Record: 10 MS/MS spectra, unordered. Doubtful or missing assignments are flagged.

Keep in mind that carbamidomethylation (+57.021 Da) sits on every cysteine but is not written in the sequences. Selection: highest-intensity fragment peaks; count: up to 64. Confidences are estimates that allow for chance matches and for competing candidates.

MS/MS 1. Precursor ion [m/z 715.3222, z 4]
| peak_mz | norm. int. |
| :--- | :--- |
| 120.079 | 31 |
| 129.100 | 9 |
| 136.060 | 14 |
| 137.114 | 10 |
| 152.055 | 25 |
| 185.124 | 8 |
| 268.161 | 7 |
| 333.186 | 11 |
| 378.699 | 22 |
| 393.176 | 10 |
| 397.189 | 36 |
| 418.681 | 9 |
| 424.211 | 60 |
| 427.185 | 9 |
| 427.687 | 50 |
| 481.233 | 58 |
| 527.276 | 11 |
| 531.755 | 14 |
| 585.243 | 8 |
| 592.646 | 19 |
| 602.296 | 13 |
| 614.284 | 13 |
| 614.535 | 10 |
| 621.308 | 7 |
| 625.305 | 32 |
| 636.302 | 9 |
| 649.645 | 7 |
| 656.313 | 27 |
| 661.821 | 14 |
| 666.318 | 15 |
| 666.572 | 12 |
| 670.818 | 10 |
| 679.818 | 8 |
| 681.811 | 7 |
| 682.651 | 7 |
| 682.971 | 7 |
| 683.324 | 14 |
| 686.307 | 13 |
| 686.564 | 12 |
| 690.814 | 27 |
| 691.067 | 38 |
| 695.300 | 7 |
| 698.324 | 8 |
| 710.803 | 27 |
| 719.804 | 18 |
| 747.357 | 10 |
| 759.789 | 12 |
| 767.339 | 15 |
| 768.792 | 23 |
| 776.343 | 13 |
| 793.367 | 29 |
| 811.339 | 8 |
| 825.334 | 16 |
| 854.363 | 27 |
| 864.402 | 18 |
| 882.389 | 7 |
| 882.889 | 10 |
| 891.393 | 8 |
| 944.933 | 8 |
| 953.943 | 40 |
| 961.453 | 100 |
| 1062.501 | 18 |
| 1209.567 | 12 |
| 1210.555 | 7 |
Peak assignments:
  120.079 Imm-F
  185.124 y1+
  268.161 b2+
  393.176 b6++
  397.189 y6++
  424.211 b4-H3PO4+
  427.687 b7-H3PO4++
  481.233 y8++
  527.276 y4+
  531.755 y9++
  585.243 int. PPSSSE
  636.302 y17+++
  656.313 y5+
  661.821 y11++
  690.814 precursor-H3PO4++++
  691.067 precursor-H3PO4++++ isotope
  710.803 precursor-H2O++++
  719.804 b13-H3PO4++
  759.789 b13-H2O++
  767.339 b6-H2O+
  768.792 b13++
  776.343 y6-NH3+
  793.367 y6+
  825.334 b14++
  854.363 b7-H3PO4+
  864.402 y7+
  944.933 y17-H2O++
  953.943 y17++
  961.453 y8+
  1062.501 y9+
  1209.567 y10+
  1210.555 y10+ isotope
Best candidate: R[Label:13C(6)15N(4)]TSS[Phospho]PR[Label:13C(6)15N(4)]S[Phospho]PPSSSEIFTPAHEENVR[Label:13C(6)15N(4)]
Assignment confidence: likely, 80%
Could also be: R[Label:13C(6)15N(4)]TS[Phospho]SPR[Label:13C(6)15N(4)]S[Phospho]PPSSSEIFTPAHEENVR[Label:13C(6)15N(4)] (unlikely, 10%)
Positional isomers that this scan does not fully resolve.
Source protein: Mapk-regulated corepressor-interacting protein 1 (MCRIP1, C9JLW8)
Observed mass: 2857.260 Da

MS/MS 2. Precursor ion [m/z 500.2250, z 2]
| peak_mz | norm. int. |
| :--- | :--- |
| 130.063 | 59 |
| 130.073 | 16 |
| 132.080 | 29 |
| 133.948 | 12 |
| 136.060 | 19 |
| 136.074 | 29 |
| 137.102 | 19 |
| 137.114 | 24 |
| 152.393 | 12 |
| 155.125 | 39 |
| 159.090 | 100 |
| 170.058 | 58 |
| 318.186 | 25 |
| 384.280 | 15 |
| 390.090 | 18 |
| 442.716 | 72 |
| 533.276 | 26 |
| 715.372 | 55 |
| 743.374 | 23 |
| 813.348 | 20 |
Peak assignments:
  136.074 Imm-Y
  137.114 y1-H2O+
  155.125 y1+
  159.090 Imm-W
  318.186 y2+
  533.276 y4+
  715.372 y6-H3PO4+
  813.348 y6+
Best candidate: WS[Phospho]LNTYK[Label:13C(6)15N(2)]
Assignment confidence: confident, 98%
Elemental formula: C37[13C]6H63N8[15N]2O15P
Matched intensity: 47%
Bonds covered: 4 of 6
Source protein: Arfaptin-1 (ARFIP1, P53367)
Observed mass: 998.435 Da

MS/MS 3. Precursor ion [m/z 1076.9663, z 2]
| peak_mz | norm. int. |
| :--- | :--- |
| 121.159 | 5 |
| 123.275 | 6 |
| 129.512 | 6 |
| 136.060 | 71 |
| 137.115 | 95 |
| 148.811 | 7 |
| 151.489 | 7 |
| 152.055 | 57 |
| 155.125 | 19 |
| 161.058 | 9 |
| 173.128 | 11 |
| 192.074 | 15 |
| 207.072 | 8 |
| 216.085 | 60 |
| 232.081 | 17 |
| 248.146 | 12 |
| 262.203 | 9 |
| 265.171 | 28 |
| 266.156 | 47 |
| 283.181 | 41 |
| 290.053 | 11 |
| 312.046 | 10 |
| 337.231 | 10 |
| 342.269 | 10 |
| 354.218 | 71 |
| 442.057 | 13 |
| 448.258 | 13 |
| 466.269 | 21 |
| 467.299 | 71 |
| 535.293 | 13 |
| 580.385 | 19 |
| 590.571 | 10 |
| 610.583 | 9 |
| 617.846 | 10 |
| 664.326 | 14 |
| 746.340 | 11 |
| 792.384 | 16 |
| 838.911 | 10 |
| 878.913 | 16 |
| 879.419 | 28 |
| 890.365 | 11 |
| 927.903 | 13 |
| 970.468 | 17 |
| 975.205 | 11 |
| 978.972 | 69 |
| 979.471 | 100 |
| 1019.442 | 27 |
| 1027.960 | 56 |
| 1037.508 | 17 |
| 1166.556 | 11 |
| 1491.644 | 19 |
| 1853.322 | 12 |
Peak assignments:
  137.115 y1-H2O+
  155.125 y1+
  173.128 a2+
  265.171 y2-H2O+
  266.156 y2-NH3+
  283.181 y2+
  337.231 b3+
  354.218 y3+
  448.258 b4-H2O+
  466.269 b4+
  467.299 y4+
  535.293 b5-H3PO4+
  580.385 y5+
  664.326 b6-H3PO4+
  792.384 b7-H3PO4+
  890.365 b7+
  927.903 y15-H3PO4++
  1027.960 precursor-H3PO4++
Best candidate: SLK[Label:13C(6)15N(2)]ES[Phospho]EQES[Phospho]EEEILAQK[Label:13C(6)15N(2)]
Assignment confidence: confident, 99%
Elemental formula: C70[13C]12H139N17[15N]4O41P2
Matched intensity: 44%
Bonds covered: 8 of 16
Source protein: HIRA-interacting protein 3 (HIRIP3, Q9BW71)
Observed mass: 2151.918 Da

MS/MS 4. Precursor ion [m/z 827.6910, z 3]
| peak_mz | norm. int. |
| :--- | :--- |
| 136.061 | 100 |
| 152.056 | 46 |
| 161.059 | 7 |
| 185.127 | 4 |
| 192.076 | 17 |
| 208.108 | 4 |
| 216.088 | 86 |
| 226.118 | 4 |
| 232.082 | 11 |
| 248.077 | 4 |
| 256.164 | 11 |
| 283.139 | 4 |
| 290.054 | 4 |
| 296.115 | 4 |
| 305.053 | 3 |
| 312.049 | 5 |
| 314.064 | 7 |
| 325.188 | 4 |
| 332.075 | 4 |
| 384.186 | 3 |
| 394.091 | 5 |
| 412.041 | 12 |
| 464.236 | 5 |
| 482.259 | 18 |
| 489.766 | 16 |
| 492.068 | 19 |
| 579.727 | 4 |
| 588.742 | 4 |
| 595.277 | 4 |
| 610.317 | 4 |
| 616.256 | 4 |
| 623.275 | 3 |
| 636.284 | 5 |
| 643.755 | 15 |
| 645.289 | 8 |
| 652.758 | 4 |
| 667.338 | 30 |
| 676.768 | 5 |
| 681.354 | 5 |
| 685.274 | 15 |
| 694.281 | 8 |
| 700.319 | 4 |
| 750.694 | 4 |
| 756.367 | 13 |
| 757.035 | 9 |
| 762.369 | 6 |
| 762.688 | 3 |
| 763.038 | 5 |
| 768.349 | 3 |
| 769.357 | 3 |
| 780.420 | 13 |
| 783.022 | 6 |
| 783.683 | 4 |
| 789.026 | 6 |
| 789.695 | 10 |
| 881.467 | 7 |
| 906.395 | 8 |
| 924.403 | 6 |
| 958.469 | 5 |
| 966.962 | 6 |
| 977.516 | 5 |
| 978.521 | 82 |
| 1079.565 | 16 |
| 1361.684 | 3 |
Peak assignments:
  185.127 y1+
  256.164 y2+
  283.139 int. PGQ
  384.186 int. PGQT
  482.259 y4+
  489.766 y9++
  610.317 y5+
  652.758 b12-H3PO4++
  667.338 y6+
  681.354 y13++
  780.420 y7+
  881.467 y8+
  966.962 y18-H3PO4++
  978.521 y9+
  1079.565 y10+
Best candidate: SS[Phospho]PVNNHHS[Phospho]PGQTPTLGQPEAR[Label:13C(6)15N(4)]
Assignment confidence: possible, 60%
Could also be: S[Phospho]SPVNNHHS[Phospho]PGQTPTLGQPEAR[Label:13C(6)15N(4)] (unlikely, 35%)
Positional isomers that this scan does not fully resolve.
Observed mass: 2480.051 Da

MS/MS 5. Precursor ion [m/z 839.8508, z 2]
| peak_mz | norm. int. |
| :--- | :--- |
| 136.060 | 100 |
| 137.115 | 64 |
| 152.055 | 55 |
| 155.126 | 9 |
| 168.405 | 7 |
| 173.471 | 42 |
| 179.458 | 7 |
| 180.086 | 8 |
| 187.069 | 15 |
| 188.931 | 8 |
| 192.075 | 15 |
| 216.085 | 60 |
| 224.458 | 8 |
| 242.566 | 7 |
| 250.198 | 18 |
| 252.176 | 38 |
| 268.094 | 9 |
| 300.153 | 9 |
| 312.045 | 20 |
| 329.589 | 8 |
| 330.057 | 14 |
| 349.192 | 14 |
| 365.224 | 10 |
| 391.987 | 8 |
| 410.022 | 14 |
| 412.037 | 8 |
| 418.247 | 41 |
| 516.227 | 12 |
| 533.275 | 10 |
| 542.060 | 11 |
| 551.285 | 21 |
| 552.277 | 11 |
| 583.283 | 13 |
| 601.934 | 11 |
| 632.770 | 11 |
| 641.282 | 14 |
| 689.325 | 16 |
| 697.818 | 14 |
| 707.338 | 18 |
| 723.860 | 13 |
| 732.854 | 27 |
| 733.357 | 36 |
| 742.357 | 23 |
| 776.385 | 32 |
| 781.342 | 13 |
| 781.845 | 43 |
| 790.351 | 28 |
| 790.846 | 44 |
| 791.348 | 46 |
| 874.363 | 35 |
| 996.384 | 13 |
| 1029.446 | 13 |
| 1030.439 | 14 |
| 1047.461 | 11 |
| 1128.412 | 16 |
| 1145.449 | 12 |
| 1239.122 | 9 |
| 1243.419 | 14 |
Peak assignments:
  137.115 y1-H2O+
  155.126 y1+
  187.069 b2+
  252.176 y2+
  300.153 b3+
  365.224 int. IK[Label:13C(6)15N(2)]D
  418.247 b4-H2O+
  516.227 y4+
  533.275 b5-H2O+
  551.285 b5+
  641.282 y12-H3PO4++
  697.818 y13-H3PO4++
  707.338 b7-H3PO4+
  776.385 y8-H3PO4+
  790.846 precursor-H3PO4++
  791.348 precursor-H3PO4++ isotope
  874.363 y8+
  1030.439 y10-H3PO4+
  1128.412 y10+
  1145.449 b11-H2O+
  1243.419 y11+
Best candidate: GEIK[Label:13C(6)15N(2)]DSS[Phospho]PSSSPS[Phospho]PK[Label:13C(6)15N(2)]
Assignment confidence: likely, 75%
Could also be: GEIK[Label:13C(6)15N(2)]DS[Phospho]SPSSSPS[Phospho]PK[Label:13C(6)15N(2)] (unlikely, 20%)
Positional isomers that this scan does not fully resolve.
Source protein: Rab11 family-interacting protein 1 (RAB11FIP1, Q6WKZ4)
Observed mass: 1677.687 Da

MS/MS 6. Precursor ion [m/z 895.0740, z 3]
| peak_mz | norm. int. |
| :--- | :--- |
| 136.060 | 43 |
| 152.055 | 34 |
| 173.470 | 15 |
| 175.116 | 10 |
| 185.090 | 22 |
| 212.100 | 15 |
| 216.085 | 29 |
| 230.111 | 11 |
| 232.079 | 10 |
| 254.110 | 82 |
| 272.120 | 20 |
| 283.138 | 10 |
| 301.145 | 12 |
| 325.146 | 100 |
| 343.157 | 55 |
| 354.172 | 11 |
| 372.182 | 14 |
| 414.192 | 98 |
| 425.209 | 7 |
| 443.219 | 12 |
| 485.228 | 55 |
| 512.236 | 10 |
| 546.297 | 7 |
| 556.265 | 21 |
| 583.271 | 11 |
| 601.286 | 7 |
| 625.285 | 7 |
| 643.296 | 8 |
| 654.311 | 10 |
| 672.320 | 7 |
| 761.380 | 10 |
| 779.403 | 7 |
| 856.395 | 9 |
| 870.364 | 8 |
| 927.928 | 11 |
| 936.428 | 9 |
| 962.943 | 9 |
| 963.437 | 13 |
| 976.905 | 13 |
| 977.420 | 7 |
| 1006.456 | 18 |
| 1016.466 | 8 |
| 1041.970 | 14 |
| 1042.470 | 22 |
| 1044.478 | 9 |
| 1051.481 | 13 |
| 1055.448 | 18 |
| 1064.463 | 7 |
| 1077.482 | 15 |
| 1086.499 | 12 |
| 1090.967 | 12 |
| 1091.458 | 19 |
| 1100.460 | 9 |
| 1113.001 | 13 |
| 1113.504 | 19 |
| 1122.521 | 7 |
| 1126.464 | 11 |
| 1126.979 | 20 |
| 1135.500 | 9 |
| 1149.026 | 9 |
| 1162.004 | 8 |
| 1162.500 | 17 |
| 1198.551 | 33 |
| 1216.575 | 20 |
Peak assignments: none made
Best candidate: none found
Observed mass: 2682.200 Da

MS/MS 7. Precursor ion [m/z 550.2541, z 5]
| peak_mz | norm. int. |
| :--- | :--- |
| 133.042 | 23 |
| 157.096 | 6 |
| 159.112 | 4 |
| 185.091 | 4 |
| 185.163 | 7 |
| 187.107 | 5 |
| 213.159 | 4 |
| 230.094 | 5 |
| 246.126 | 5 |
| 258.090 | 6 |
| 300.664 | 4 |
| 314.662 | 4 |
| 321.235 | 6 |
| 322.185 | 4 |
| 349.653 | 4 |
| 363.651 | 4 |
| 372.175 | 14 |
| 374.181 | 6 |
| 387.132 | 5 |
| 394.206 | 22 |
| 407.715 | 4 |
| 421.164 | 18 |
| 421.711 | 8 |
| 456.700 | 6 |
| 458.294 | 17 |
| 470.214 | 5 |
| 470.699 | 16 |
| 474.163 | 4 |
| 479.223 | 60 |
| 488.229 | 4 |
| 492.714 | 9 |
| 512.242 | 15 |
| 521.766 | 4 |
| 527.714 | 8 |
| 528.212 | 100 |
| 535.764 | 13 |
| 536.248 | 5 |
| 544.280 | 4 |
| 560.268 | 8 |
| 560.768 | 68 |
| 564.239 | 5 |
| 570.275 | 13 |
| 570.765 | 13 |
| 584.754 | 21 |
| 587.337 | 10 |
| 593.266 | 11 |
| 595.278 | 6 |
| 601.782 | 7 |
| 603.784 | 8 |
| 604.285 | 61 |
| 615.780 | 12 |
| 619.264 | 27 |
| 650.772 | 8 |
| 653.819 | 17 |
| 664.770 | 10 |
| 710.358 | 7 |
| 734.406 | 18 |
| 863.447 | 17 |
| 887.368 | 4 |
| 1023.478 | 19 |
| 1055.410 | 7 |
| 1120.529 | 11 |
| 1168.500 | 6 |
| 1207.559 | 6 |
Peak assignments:
  133.042 Imm-C(cam)
  157.096 int. SP-CO
  159.112 int. VS-CO
  185.091 int. SP
  185.163 int. LV-CO
  187.107 int. VS
  213.159 int. LV
  230.094 int. PC-CO
  258.090 int. PC
  314.662 b6-H3PO4++
  321.235 y2+
  363.651 b6++
  372.175 b7-H3PO4++
  374.181 y8+++
  387.132 int. PCE
  394.206 b4-H3PO4+
  421.164 b7++
  421.711 b8-H3PO4++
  458.294 y3+
  470.699 b8++
  474.163 int. SPCE
  479.223 b9-H3PO4++
  512.242 y7++
  528.212 b9++
  535.764 b10-H3PO4++
  560.768 y8++
  564.239 int. PHDVD
  584.754 b10++
  587.337 y4+
  595.278 y9-H2O++
  604.285 y9++
  615.780 b11-H3PO4++
  653.819 y10++
  664.770 b11++
  710.358 y11++
  734.406 y5+
  863.447 y6+
  1023.478 y7+
  1055.410 b9+
  1120.529 y8+
  1168.500 b10+
  1207.559 y9+
Best candidate: R[Label:13C(6)15N(4)]SAS[Phospho]PHDVDLCLVSPCEFEHR[Label:13C(6)15N(4)]K[Label:13C(6)15N(2)]
Assignment confidence: likely, 75%
Could also be: R[Label:13C(6)15N(4)]S[Phospho]ASPHDVDLCLVSPCEFEHR[Label:13C(6)15N(4)]K[Label:13C(6)15N(2)] (unlikely, 25%)
Positional isomers that this scan does not fully resolve.
Source protein: Microtubule-associated protein 1S (MAP1S, Q66K74)
Observed mass: 2746.234 Da

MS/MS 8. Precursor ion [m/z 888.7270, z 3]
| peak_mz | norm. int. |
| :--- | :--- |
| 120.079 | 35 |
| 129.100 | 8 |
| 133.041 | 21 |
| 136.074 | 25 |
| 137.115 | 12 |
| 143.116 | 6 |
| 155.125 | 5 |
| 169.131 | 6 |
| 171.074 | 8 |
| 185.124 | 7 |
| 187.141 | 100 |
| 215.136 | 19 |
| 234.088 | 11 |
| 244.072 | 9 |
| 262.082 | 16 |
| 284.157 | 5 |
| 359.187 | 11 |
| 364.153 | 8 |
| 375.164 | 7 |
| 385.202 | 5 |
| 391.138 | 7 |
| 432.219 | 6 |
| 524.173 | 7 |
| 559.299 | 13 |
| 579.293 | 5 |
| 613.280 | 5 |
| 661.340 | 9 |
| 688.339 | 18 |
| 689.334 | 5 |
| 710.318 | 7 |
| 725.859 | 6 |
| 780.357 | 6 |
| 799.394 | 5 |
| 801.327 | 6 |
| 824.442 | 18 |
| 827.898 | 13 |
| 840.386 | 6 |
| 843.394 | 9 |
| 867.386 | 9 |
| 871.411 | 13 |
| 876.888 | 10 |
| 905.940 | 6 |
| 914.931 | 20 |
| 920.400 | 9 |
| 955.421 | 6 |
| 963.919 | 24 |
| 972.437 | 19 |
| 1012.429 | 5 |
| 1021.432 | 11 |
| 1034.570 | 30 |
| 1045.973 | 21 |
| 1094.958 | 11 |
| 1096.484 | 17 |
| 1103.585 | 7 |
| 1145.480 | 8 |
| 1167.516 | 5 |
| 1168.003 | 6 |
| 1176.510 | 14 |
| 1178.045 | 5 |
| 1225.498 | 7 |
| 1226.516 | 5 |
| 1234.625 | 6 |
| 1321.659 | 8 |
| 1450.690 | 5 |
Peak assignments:
  120.079 Imm-F
  133.041 Imm-C(cam)
  185.124 y1+
  187.141 a2+
  215.136 b2+
  234.088 int. CT-CO
  244.072 int. CT-H2O
  262.082 int. CT
  359.187 y3+
  375.164 b3+
  524.173 int. CTFD
  559.299 y5+
  661.340 y12-H3PO4++
  688.339 y6+
  689.334 y6+ isotope
  710.318 y12++
  725.859 y13-H3PO4++
  799.394 y14-H3PO4++
  824.442 y7+
  827.898 y15-H3PO4++
  871.411 y16-H3PO4++
  876.888 y15++
  914.931 y17-H3PO4++
  920.400 y16++
  955.421 y17-NH3++
  963.919 y17++
  972.437 y18-H3PO4++
  1012.429 y18-H2O++
  1021.432 y18++
  1034.570 y9+
  1045.973 y19-H3PO4++
  1094.958 y19++
  1096.484 y20-H3PO4++
  1103.585 y10-H3PO4+
  1145.480 y20++
  1176.510 y21-H3PO4++
  1225.498 y21++
  1234.625 y11-H3PO4+
  1321.659 y12-H3PO4+
  1450.690 y13-H3PO4+
Best candidate: TICTFDSSGFESMS[Phospho]PIK[Label:13C(6)15N(2)]ETVSSR[Label:13C(6)15N(4)]
Assignment confidence: confident, 98%
Elemental formula: C96[13C]12H173N22[15N]6O43PS2
Matched intensity: 77%
Bonds covered: 14 of 22
Source protein: Cell division cycle-associated protein 2 (CDCA2, Q69YH5)
Observed mass: 2663.159 Da

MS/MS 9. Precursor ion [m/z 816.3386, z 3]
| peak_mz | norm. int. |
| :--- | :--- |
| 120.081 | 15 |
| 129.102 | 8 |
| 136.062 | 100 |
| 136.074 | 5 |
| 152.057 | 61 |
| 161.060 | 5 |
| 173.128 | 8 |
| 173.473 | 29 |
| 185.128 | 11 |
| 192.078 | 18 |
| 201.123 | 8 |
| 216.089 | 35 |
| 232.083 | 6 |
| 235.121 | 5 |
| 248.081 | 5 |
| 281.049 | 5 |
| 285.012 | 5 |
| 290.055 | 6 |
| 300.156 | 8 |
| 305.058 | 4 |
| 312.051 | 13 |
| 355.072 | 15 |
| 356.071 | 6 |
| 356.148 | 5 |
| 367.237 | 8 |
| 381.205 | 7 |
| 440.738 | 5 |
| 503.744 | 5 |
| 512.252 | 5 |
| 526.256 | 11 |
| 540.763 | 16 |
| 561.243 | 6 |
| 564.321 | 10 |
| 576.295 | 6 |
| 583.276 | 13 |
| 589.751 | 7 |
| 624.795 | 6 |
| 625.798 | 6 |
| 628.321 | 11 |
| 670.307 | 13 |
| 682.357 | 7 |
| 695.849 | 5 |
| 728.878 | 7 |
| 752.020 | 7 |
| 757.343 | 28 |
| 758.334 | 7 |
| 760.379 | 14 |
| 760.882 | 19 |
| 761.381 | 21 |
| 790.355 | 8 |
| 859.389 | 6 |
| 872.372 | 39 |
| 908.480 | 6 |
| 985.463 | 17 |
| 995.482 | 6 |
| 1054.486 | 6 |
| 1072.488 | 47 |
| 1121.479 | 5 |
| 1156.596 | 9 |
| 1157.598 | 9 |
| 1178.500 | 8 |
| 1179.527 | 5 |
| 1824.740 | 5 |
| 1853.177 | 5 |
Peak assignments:
  120.081 Imm-F
  185.128 y1+
  300.156 y2+
  367.237 b3+
  526.256 y4+
  561.243 b9-H3PO4++
  564.321 b5-H3PO4+
  583.276 y5+
  589.751 b10-H3PO4++
  670.307 y6+
  757.343 y7+
  758.334 y7+ isotope
  790.355 b6+
  859.389 b7-H3PO4+
  872.372 y8+
  985.463 y9+
  1054.486 y10-H2O+
  1072.488 y10+
  1121.479 b9-H3PO4+
  1178.500 b10-H3PO4+
Best candidate: R[Label:13C(6)15N(4)]TVS[Phospho]QQS[Phospho]FDGVSLDSSGPEDR[Label:13C(6)15N(4)]
Assignment confidence: probable, 95%
Elemental formula: C80[13C]12H149N21[15N]8O44P2
Matched intensity: 33%
Bonds covered: 11 of 20
Source protein: Bridge-like lipid transfer protein family member 3A (BLTP3A, Q6BDS2)
Observed mass: 2445.994 Da

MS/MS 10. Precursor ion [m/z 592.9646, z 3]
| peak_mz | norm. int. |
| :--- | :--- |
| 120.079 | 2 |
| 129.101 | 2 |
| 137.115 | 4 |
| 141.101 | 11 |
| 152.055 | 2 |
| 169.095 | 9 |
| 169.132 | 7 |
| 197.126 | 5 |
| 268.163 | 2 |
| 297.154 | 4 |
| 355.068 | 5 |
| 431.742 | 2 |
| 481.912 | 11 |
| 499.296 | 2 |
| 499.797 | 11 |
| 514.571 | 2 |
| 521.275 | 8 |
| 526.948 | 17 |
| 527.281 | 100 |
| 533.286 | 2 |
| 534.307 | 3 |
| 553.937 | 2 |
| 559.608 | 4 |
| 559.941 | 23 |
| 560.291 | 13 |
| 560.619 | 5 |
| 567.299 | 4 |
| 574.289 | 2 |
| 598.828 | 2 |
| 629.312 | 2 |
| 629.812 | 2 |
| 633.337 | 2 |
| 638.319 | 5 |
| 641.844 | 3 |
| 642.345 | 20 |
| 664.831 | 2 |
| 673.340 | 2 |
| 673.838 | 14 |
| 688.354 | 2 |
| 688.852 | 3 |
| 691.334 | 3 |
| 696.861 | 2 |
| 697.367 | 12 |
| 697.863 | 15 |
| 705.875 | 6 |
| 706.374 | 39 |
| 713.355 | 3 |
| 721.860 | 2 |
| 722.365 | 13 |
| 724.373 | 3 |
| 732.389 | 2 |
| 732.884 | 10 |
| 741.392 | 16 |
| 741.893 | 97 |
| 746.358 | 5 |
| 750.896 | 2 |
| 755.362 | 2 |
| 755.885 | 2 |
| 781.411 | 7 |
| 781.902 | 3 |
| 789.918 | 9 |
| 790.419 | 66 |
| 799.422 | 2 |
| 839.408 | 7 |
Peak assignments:
  137.115 y1-H2O+
  141.101 int. PA-CO
  169.095 int. PA
  169.132 a2+
  197.126 b2+
  268.163 b3+
  297.154 int. PAQ
  499.797 y7++
  534.307 y8-H3PO4++
  559.941 y13+++
  567.299 y4+
  574.289 y8-H2O++
  598.828 y9-H3PO4++
  642.345 y10-H3PO4++
  691.334 y10++
  706.374 y11-H3PO4++
  741.893 y12-H3PO4++
  746.358 y11-H2O++
  755.362 y11++
  790.419 y13-H3PO4++
  839.408 y13++
Best candidate: VPAQSES[Phospho]VR[Label:13C(6)15N(4)]R[Label:13C(6)15N(4)]PWEK[Label:13C(6)15N(2)]
Assignment confidence: probable, 95%
Elemental formula: C55[13C]18H118N13[15N]10O25P
Matched intensity: 50%
Bonds covered: 6 of 13
Source protein: Vasodilator-stimulated phosphoprotein (VASP, P50552)
Observed mass: 1775.872 Da

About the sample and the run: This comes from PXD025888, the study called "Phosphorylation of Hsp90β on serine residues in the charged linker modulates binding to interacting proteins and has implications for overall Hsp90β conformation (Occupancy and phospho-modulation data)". The analysed material came from Homo sapiens. The mass spectrometer was Orbitrap Fusion.